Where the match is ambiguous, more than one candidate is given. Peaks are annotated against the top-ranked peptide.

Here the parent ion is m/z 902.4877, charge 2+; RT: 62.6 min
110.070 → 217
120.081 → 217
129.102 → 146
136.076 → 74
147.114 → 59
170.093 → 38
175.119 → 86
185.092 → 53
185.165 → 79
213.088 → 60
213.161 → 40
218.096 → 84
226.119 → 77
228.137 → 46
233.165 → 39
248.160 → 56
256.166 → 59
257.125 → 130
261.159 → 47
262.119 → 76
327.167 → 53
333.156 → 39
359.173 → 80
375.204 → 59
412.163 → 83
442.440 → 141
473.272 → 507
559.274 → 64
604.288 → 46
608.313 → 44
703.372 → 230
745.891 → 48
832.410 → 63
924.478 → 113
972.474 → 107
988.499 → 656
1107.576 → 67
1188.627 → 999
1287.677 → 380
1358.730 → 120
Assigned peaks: 120.08 [Imm-F], 175.12 [y1], 233.17 [a2], 257.13 [internal NAA], 261.16 [b2], 262.12 [internal FN], 333.16 [internal FNA], 375.20 [b3], 703.37 [b7], 832.41 [y7], 988.50 [y9], 1188.63 [y11], 1287.68 [y12], 1358.73 [y13]
Best hit: LFNAAVSLGVEANEITR
How sure: almost certain, 99%
Theoretical neutral mass: 1802.9527 Da
Precursor mass error: +4.5 ppm
Intensity explained: 56%
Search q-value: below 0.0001
Residues the ladder does not order: L1-F2, G9-V10, E11-T16

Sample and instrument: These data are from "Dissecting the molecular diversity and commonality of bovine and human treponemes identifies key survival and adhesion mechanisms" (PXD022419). Experimental condition: material: cell pellet. For digestion, trypsin was used. Tandem mass spectra were obtained on Q Exactive.